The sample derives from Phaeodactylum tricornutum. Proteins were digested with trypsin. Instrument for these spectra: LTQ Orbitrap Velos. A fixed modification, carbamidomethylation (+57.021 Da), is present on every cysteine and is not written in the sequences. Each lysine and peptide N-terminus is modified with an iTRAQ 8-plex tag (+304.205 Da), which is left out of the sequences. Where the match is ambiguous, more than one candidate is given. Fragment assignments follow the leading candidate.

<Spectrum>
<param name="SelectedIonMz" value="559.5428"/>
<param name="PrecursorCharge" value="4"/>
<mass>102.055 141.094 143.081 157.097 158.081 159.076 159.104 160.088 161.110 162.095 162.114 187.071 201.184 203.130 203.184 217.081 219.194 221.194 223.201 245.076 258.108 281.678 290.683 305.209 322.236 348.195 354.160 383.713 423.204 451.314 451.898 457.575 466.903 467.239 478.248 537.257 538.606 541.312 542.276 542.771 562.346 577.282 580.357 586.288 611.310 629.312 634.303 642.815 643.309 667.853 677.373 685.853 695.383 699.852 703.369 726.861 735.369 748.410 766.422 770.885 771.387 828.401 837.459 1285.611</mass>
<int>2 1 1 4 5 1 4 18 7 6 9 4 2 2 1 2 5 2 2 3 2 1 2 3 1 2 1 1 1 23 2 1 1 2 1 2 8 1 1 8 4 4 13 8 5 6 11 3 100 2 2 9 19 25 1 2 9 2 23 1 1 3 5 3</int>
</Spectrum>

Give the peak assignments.
y1 = 451.314, y2 = 580.357, y2(2+) = 290.683, y3 = 695.383, y3(2+) = 348.195, y4 = 766.422, y4(2+) = 383.713, y5 = 837.459, b5(2+) = 478.248, b6(2+) = 542.771, b7(2+) = 586.288, b8 = 1285.611, b8(2+) = 643.309, b9(2+) = 699.852, b10(2+) = 735.369, b11(2+) = 770.885, b12(2+) = 828.401, y2-H2O = 562.346, y2-H2O(2+) = 281.678, y3-H2O = 677.373, y4-H2O = 748.410, b7-H2O(2+) = 577.282, b8-H2O(2+) = 634.303, b10-NH3(2+) = 726.861, internal-AA = 143.081, internal-AD-CO = 159.076, internal-AD = 187.071, internal-SE = 217.081, internal-DE = 245.076, internal-AAD = 258.108, Imm-E = 102.055, whole tag = 305.209, b11(2+) M+1 = 771.387

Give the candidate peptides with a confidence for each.
- RPYM(+15.99)SESNIAADEK (99%)

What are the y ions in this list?
y1, y2, y3, y4 and y5.

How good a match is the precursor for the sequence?
We calculate m/z 559.5438, so the error is -1.9 ppm.

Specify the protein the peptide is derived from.
Uncharacterized protein (PHATRDRAFT_48198, B7G6B4), residues 620 to 633.